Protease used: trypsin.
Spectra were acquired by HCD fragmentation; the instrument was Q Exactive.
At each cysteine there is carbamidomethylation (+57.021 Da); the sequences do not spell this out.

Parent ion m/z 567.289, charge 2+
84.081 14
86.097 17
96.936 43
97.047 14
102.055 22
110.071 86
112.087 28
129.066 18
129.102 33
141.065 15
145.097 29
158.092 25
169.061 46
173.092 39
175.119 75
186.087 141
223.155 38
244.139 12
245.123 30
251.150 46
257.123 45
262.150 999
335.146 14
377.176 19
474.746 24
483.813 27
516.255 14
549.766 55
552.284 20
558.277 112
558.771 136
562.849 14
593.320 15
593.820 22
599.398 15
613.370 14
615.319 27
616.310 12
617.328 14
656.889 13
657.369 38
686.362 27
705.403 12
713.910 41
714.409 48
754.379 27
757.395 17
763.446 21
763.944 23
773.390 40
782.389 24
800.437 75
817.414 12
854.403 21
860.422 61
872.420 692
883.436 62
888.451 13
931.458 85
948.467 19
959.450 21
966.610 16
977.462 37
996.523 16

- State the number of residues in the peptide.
  Number of residues: 11.

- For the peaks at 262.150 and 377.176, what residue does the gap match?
  The separation is 115.026, consistent with aspartate (D) at residue mass 115.027.

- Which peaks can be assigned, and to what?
  175.119 is y1 | 262.150 is y2 | 377.176 is y3 | 474.746 is y9++ | 186.087 is b2 | 257.123 is b3 | 757.395 is b8 | 872.420 is b9 | 959.450 is b10 | 244.139 is y2-H2O | 245.123 is y2-NH3 | 516.255 is y4-NH3 | 615.319 is y5-NH3 | 686.362 is y6-NH3 | 773.390 is y7-NH3 | 860.422 is y8-NH3 | 931.458 is y9-NH3 | 169.061 is b2-NH3 | 854.403 is b9-H2O | 158.092 is a2 | 558.277 is precursor-H2O++ | 558.771 is precursor-NH3++ | 112.087 is immonium R-NH3

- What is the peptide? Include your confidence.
  GQASSAVRDSR
Certainty: almost certain
Also possible: none close

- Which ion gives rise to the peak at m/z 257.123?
  What appears at m/z 257.123 is b3, namely the first 3 residues (GQA), charge 1+.

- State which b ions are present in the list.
  b2, b3, b8, b9 and b10.

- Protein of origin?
  Filaggrin (FLG, P20930), residues 3321 to 3331.